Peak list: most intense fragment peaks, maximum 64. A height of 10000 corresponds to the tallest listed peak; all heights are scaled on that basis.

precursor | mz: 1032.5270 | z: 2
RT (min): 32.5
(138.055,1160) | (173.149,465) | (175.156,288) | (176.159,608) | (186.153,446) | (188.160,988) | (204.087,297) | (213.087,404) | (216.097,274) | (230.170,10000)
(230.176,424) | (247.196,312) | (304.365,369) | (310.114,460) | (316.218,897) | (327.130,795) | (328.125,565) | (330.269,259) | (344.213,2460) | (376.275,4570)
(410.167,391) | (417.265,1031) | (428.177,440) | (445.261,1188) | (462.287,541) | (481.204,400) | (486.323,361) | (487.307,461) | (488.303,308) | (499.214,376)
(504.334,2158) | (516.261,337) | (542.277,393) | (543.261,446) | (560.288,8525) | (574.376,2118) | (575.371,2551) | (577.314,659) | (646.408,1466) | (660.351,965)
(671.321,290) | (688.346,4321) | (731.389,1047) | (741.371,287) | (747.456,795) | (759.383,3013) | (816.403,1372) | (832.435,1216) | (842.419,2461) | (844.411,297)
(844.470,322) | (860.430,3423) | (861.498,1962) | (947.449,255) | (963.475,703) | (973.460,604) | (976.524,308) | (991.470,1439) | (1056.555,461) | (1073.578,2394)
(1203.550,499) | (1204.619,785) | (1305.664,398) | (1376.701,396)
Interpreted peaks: [(376.275, "y1"), (504.334, "y2"), (575.371, "y3"), (646.408, "y4"), (747.456, "y5"), (861.498, "y6"), (976.524, "y7"), (1073.578, "y8"), (1204.619, "y9"), (1305.664, "y10"), (1376.701, "y11"), (344.213, "b1"), (445.261, "b2"), (560.288, "b3"), (688.346, "b4"), (759.383, "b5"), (860.430, "b6"), (991.470, "b7"), (1203.550, "b9"), (486.323, "y2-H2O"), (487.307, "y2-NH3"), (844.470, "y6-NH3"), (1056.555, "y8-NH3"), (542.277, "b3-H2O"), (543.261, "b3-NH3"), (671.321, "b4-NH3"), (741.371, "b5-H2O"), (842.419, "b6-H2O"), (973.460, "b7-H2O"), (316.218, "a1"), (417.265, "a2"), (660.351, "a4"), (731.389, "a5"), (832.435, "a6"), (963.475, "a7"), (213.087, "internal PD"), (216.097, "internal NT"), (327.130, "internal PDN"), (428.177, "internal PDNT"), (499.214, "internal PDNTA"), (230.170, "whole tag")]
Assignment: (tmt)-NTDQATMPDNTAAQK(tmt) - confident
Molecular formula: C79[13C]8H144N22[15N]2O31S; Share of listed intensity explained: 83%; Backbone bonds with an ion: 14 of 14; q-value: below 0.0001; Protein: Myosin-14 (MYH14, Q7Z406); Residues: 385-399; Neutral mass: 2063.039 Da; Stretches of unproven order: none

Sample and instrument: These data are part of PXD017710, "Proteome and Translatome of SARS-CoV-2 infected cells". The sample is from Homo sapiens. Proteins were digested with trypsin. MS2 spectra: HCD, acquired on Q Exactive HF.